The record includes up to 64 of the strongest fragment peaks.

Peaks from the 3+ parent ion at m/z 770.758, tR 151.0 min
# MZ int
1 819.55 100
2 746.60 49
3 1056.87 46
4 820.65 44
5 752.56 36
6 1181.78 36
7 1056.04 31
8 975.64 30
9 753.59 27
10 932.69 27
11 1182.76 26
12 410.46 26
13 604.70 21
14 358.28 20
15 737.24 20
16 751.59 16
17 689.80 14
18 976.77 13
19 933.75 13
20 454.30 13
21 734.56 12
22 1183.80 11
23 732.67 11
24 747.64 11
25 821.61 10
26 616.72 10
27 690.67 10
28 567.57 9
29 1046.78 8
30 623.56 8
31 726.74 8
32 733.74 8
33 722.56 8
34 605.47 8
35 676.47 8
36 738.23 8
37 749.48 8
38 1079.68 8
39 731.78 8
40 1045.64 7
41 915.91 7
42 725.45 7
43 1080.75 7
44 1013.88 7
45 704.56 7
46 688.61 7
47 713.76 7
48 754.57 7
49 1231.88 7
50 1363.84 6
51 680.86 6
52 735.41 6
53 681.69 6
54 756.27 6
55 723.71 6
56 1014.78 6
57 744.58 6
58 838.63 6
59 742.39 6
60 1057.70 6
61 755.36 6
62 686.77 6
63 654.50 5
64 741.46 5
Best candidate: no confident match
Observed mass: 2309.252 Da

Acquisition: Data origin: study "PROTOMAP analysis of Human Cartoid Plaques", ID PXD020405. Organism: Homo sapiens. Experimental condition: material: carotid atherosclerotic plaque tissue; clinical group: carotid atherosclerosis; method: SDS-PAGE in-gel tryptic digest, label-free LC-MS/MS; fraction: gel band 1. The sample was digested using trypsin. The method of fragmentation was CID. Fragment m/z values are accurate only to about 0.5.